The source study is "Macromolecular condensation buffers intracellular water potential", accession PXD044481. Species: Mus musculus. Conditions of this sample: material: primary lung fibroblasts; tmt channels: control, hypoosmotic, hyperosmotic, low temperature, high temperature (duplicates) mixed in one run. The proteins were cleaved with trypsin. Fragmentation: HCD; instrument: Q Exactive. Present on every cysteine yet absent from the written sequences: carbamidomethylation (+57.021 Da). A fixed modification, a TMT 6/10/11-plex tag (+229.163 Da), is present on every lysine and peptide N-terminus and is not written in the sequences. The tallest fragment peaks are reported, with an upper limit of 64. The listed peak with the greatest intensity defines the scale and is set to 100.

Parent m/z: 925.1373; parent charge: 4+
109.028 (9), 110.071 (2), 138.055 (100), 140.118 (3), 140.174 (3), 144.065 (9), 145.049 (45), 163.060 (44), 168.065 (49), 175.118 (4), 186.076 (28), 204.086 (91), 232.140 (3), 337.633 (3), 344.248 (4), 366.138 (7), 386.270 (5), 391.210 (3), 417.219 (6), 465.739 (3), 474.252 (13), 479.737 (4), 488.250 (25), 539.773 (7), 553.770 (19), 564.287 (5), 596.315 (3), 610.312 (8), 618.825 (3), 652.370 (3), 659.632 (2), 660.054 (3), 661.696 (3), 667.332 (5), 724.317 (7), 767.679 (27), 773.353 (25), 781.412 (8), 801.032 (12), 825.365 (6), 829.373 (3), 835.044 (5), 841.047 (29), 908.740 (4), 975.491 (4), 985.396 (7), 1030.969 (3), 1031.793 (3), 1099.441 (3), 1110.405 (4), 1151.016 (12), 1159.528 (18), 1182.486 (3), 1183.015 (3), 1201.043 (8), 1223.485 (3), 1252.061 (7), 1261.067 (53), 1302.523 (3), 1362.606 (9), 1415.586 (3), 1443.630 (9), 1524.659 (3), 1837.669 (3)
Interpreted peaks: H immonium = 110.071, HexNAc fragment = 138.055, HexNAc fragment = 144.065, HexNAc-2H2O = 168.065, y1+ = 175.118, HexNAc-H2O = 186.076, HexNAc = 204.086, y2+ = 232.140, HexHexNAc = 366.138, b1+ = 386.270, b4++ = 391.210, y4+ = 417.219, b6-NH3++ = 479.737, b6++ = 488.250, b7++ = 553.770, y5+ = 564.287, b8++ = 610.312, b3+ = 652.370, b9++ = 667.332, y6+ = 724.317, Y0+++ = 773.353, b4+ = 781.412, y7+ = 825.365, Y1+++ = 841.047, Y2+++ = 908.740, b6+ = 975.491, y8+ = 985.396, y9+ = 1099.441, Y0++ = 1159.528, Y1++ = 1261.067, Y2++ = 1362.606, Y3++ = 1443.630, Y4++ = 1524.659
Candidate: RHEEGHMLN(+1378.48)CTCFGQGR selected as M+1
Confidence in the match: fairly high
Calculated mass: 3695.5223 Da
Explained intensity: 69%
Organism: Mus musculus
Precursor neutral mass: 3696.520 Da (M+1 peak)
Residues the ladder does not order: H2-E3, G5-H6, G14-Q15